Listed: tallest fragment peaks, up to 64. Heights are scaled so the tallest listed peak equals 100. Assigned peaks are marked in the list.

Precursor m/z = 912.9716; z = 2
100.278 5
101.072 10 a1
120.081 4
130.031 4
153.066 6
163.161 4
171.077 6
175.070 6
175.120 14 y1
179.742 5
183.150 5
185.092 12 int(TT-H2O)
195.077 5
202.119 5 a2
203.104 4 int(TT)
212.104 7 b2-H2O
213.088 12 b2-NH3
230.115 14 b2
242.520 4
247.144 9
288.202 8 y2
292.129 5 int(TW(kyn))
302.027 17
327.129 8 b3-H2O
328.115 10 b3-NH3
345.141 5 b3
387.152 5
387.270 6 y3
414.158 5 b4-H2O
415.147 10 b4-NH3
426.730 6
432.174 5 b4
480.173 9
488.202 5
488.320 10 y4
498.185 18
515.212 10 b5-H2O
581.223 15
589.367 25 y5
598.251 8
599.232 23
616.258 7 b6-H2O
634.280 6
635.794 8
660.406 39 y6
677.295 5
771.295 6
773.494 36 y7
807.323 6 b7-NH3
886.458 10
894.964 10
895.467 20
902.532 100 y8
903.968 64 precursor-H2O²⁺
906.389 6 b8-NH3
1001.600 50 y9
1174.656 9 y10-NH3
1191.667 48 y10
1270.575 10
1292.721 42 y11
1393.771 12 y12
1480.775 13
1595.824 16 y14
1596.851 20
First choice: QTDSTTW(kyn)VELATTVIR 0.90
Modified residues: oxidation to kynurenine on W7
Formula: C78H129N21O29
Theoretical neutral mass: 1823.9265 Da
Precursor error: +1.2 ppm
Intensity explained: 69%
Cleavages seen: 14 of 15
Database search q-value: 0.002
From protein: Titin (TTN, Q8WZ42)
Protein positions: 22127-22142
Neutral mass: 1823.929 Da

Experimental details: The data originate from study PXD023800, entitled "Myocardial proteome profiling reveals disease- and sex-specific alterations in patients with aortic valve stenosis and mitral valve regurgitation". Sample origin: Homo sapiens. Recorded for this sample: run type: pooled QC; method: Q Exactive HF-X, label-free data-dependent acquisition, unfractionated. Protease used: trypsin. The fragmentation method was HCD.